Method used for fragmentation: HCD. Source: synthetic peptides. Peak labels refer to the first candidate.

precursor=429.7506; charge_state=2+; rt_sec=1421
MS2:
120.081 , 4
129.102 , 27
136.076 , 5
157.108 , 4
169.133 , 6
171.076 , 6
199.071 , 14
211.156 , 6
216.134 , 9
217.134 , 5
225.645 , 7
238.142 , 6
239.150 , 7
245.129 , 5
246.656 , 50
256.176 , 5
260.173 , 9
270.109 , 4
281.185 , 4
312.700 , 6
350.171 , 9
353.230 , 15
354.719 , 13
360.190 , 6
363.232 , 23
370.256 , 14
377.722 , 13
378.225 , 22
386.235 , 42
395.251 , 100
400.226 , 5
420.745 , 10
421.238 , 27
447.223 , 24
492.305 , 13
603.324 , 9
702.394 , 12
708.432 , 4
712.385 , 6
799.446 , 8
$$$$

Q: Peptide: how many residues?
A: It has 7 residues.

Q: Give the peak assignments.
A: 120.081 is immonium F | 217.134 is int. PF-CO | 239.150 is b2-NH3 | 245.129 is int. PF | 246.656 is b4-NH3^2 | 256.176 is b2 | 350.171 is y3 | 353.230 is int. VRP | 395.251 is b3-NH3 | 420.745 is prec-H2O^2 | 421.238 is prec-NH3^2 | 447.223 is y4 | 492.305 is b4-NH3 | 603.324 is y5 | 702.394 is y6

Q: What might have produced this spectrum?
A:
1) RVRPPFS, very high

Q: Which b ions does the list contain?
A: b2.